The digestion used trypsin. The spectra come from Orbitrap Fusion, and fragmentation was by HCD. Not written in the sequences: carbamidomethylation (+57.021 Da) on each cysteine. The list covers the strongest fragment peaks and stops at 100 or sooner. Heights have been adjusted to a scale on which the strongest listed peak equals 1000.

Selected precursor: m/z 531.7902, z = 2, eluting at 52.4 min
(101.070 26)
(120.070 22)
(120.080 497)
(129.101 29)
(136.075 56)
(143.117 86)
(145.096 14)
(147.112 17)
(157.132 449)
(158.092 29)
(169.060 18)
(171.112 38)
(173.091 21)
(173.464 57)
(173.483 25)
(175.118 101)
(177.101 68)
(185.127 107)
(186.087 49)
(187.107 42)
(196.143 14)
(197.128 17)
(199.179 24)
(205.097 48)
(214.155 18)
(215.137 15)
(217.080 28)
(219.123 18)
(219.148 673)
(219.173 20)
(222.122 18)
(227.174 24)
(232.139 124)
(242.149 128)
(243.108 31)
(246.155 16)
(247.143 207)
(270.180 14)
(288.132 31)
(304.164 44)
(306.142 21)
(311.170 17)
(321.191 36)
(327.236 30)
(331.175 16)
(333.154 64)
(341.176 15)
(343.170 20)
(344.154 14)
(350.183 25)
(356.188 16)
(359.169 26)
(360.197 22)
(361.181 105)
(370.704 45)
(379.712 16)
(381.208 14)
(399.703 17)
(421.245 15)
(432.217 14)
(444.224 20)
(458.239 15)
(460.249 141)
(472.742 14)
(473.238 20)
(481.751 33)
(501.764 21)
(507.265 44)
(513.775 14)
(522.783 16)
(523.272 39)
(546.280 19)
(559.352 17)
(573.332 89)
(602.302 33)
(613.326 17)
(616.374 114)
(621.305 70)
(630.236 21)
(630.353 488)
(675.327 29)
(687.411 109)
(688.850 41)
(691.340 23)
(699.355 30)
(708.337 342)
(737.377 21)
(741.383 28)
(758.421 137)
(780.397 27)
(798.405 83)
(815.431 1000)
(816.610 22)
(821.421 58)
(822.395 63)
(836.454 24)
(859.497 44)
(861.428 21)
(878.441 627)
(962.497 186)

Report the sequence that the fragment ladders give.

A precursor at m/z 531.7902 with charge 2+ means a neutral mass of 1061.566 Da.

y-ion series, C-terminus onward, starting at 19.018 (water plus a proton):
y1 175.118: +156.100 = R
y2 246.155: +71.037 = A
y3 360.197: +114.042 = N
y4 507.265: +147.068 = F
y5 621.305: +114.040 = N
y6 708.337: +87.032 = S
y7 821.421: +113.084 = L/I
y8 878.441: +57.020 = G
Delta (MH+ - last y): 184.13 = tentatively A + L/I, order unknown

b ions, from the N-terminus, starting at a proton (1.007):
b2 185.127: +184.120 = tentatively A + L/I, order unknown
b3 242.149: +57.022 = G

From these steps alone: {184.120}GLSNFNAR. L = Leu or Ile.

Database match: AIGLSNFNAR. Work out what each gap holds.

184.120: AI, 184.121 by calculation
The peptide's calculated mass is 1061.562 Da.

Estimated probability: 99%
Assignments: 120.08 = immonium F, 157.13 = a2, 158.09 = y1-NH3, 175.12 = y1, 185.13 = b2, 214.16 = a3, 242.15 = b3, 246.16 = y2, 333.15 = int. FNA, 343.17 = y3-NH3, 360.20 = y3, 507.27 = y4, 522.78 = parent-H2O++, 523.27 = parent-NH3++, 621.31 = y5, 708.34 = y6, 821.42 = y7, 878.44 = y8
Probable co-eluting peptide: VFGQGLVEGR (2+), giving 232.14 = y2, 247.14 = b2, 304.16 = b3, 361.18 = y3, 460.25 = y4, 573.33 = y5, 630.35 = y6, 815.43 = y8, 962.50 = y9